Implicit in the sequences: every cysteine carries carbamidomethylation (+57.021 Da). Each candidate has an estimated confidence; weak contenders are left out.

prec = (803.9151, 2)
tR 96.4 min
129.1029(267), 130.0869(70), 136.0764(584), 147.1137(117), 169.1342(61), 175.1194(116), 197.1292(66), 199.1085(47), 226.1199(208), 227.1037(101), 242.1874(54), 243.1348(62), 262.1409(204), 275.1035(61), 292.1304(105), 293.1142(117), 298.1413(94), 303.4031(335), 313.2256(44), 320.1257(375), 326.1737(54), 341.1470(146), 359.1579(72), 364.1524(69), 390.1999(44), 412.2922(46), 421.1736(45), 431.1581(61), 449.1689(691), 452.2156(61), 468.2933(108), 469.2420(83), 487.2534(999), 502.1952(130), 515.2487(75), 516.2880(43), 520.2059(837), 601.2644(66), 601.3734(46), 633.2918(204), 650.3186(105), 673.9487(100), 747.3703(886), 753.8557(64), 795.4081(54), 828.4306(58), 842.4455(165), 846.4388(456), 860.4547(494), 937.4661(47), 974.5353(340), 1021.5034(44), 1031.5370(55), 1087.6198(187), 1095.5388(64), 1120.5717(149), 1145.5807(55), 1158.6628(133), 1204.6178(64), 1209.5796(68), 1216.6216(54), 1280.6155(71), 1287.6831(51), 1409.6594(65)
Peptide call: [+27.9949]-QYEALKVPYPQDK
Est. probability: 90%
Molecular formula: C74H111N17O23
Precursor error: +7.3 ppm
Explained intensity: 81%
Bond coverage: 11 of 12
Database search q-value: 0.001
Protein match: ATP synthase subunit d, mitochondrial (ATPsynD, Q24251)
Peak annotations:
y1-H2O	129.1029
y1-NH3	130.0869
immonium Y	136.0764
y1	147.1137
internal-VP-CO	169.1342
internal-VP	197.1292
internal-PQ	226.1199
internal-LK	242.1874
y2	262.1409
internal-YE-H2O	275.1035
a2	292.1304
internal-YE	293.1142
internal-ALK	313.2256
b2	320.1257
internal-PQD	341.1470
internal-YEA	364.1524
y3	390.1999
internal-ALKV	412.2922
a3	421.1736
b3-H2O	431.1581
b3	449.1689
y4-H2O	469.2420
y4	487.2534
b4-H2O	502.1952
b4	520.2059
internal-PYPQD	601.2644
b5	633.2918
y5	650.3186
y6	747.3703
y7-H2O	828.4306
b7-H2O	842.4455
y7	846.4388
b7	860.4547
y8	974.5353
y9	1087.6198
b9	1120.5717
y10	1158.6628

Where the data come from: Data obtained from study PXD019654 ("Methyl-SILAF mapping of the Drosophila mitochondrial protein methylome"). Sample from Drosophila melanogaster. The study maps mitochondrial protein methylation in Drosophila larvae using stable isotope labelling of amino acids in flies (methyl-SILAF) on holidic food. These runs appear to test whether folate species contribute methyl groups to proteins: larvae were fed heavy-labelled serine and total lysates were compared with a background run. Digestion protease: trypsin. Note that fragmentation was by HCD.